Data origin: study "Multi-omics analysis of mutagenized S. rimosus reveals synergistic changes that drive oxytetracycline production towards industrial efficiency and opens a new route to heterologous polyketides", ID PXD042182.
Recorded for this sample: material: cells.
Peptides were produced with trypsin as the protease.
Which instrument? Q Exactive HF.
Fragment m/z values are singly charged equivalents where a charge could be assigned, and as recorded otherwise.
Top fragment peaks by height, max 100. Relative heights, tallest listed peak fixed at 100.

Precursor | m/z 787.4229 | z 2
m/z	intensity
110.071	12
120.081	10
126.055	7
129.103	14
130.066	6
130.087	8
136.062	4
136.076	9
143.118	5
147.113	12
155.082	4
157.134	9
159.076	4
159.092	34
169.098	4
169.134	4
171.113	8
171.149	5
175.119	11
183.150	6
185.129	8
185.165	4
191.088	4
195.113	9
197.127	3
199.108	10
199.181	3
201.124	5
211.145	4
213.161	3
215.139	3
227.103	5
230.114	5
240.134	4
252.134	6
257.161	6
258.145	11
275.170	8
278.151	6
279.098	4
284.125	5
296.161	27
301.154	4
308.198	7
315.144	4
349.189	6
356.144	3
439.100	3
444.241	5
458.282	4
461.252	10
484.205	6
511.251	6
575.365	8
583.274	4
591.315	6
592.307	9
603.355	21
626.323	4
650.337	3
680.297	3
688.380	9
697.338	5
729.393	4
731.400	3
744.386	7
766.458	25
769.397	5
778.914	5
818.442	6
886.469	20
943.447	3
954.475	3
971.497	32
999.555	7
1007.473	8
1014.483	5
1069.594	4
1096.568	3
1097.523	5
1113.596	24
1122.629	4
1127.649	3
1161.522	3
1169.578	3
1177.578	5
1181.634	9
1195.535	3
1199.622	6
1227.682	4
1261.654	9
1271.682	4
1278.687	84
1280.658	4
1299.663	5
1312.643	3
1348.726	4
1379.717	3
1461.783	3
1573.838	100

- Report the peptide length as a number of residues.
  Residue count: 14.

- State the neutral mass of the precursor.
  Neutral mass = 2 × (m/z − 1.00728) = 1572.831 Da.

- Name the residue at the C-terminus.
  Lysine [K].

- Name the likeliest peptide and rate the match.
  PPTPPIPADLNWQK
Probability: 0.99
Other candidates: nothing close

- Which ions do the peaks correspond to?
  147.113 = y1, 275.170 = y2, 461.252 = y3, 688.380 = y5, 971.497 = y8, 1181.634 = y10, 591.315 = y10++, 1278.687 = y11, 195.113 = b2, 296.161 = b3, 603.355 = b6, 886.469 = b9, 999.555 = b10, 1113.596 = b11, 129.103 = y1-H2O, 130.087 = y1-NH3, 257.161 = y2-H2O, 258.145 = y2-NH3, 954.475 = y8-NH3, 1261.654 = y11-NH3, 278.151 = b3-H2O, 1096.568 = b11-NH3, 778.914 = p-NH3++, 1573.838 = p, 169.098 = int PA, 171.113 = int PT-CO, 183.150 = int PI-CO, 199.108 = int PT, 211.145 = int PI, 284.125 = int PAD, 308.198 = int PPI, 315.144 = int WQ, 511.251 = int PADLN, 159.092 = imm. W